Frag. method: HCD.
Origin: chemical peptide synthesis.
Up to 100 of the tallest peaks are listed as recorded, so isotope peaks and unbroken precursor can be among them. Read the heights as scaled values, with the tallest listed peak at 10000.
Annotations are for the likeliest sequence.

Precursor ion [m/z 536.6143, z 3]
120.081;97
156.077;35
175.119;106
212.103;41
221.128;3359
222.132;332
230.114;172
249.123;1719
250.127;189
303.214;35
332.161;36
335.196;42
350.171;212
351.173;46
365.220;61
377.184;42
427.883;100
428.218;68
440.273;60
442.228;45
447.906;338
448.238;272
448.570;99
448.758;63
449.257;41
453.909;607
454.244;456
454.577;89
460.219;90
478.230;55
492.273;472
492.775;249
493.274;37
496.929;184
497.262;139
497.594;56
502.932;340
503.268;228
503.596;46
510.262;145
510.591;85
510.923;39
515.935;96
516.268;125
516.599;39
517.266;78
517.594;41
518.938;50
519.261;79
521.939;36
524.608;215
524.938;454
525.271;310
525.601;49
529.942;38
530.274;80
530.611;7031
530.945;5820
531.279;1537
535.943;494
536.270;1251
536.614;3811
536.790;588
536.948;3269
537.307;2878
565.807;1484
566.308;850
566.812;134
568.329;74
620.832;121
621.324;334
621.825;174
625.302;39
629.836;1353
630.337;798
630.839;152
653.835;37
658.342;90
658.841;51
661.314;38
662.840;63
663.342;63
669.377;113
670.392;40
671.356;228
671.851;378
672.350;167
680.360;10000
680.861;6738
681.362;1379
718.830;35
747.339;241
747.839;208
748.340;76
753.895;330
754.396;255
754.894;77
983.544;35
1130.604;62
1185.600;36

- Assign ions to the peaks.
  {"120.081": "F immonium", "175.119": "y_1", "212.103": "internal-TQ-H2O", "221.128": "a_2", "222.132": "a_2 13C", "230.114": "internal-TQ", "249.123": "b_2", "250.127": "b_2 13C", "303.214": "y_2", "332.161": "b_3-H2O", "335.196": "y_5 2+", "350.171": "b_3", "351.173": "b_3 13C", "377.184": "internal-FTQ", "440.273": "y_3", "448.758": "y_7 2+", "449.257": "y_7 2+ 13C", "453.909": "y_11 3+", "454.244": "y_11 3+ 13C", "454.577": "y_11 3+ 13C2", "460.219": "b_4-H2O", "478.230": "b_4", "492.273": "y_8 2+", "492.775": "y_8 2+ 13C", "493.274": "y_8 2+ 13C2", "502.932": "y_12 3+", "503.268": "y_12 3+ 13C", "530.611": "precursor-H2O 3+", "530.945": "precursor-H2O 3+ 13C", "531.279": "precursor-H2O 3+ 13C2", "536.614": "precursor 3+", "536.948": "precursor 3+ 13C", "565.807": "y_9 2+", "566.308": "y_9 2+ 13C", "566.812": "y_9 2+ 13C2", "568.329": "y_4", "620.832": "y_10-H2O 2+", "621.324": "y_10-NH3 2+", "621.825": "y_10-NH3 2+ 13C", "625.302": "b_5", "629.836": "y_10 2+", "630.337": "y_10 2+ 13C", "630.839": "y_10 2+ 13C2", "669.377": "y_5", "671.356": "y_11-H2O 2+", "671.851": "y_11-NH3 2+", "672.350": "y_11-NH3 2+ 13C", "680.360": "y_11 2+", "680.861": "y_11 2+ 13C", "681.362": "y_11 2+ 13C2", "753.895": "y_12 2+", "754.396": "y_12 2+ 13C", "754.894": "y_12 2+ 13C2", "983.544": "y_8", "1130.604": "y_9"}

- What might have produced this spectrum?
  TFTQFSNLTQHKR
Assignment confidence: very strong, 99%
Runners-up: none close